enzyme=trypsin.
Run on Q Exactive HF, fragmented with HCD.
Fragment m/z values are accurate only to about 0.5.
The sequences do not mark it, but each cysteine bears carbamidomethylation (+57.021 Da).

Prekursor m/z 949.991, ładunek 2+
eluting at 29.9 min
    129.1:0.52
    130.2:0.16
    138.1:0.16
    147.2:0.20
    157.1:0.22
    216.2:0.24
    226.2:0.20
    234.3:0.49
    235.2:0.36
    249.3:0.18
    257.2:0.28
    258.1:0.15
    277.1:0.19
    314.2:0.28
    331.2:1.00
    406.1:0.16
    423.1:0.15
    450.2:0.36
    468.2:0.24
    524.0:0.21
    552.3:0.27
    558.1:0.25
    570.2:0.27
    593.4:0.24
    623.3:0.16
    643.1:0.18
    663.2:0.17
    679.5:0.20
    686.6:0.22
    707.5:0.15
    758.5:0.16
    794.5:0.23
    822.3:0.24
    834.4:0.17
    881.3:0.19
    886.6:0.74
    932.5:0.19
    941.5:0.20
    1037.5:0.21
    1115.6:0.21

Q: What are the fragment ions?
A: [(129.1, "y1-18"), (147.2, "y1"), (216.2, "y2-18"), (234.3, "y2"), (257.2, "b2"), (314.2, "y3-17"), (331.2, "y3"), (468.2, "y4"), (643.1, "b11^2"), (1037.5, "y9")]

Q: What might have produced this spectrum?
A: KKFEESIHDVAFHPSK, confident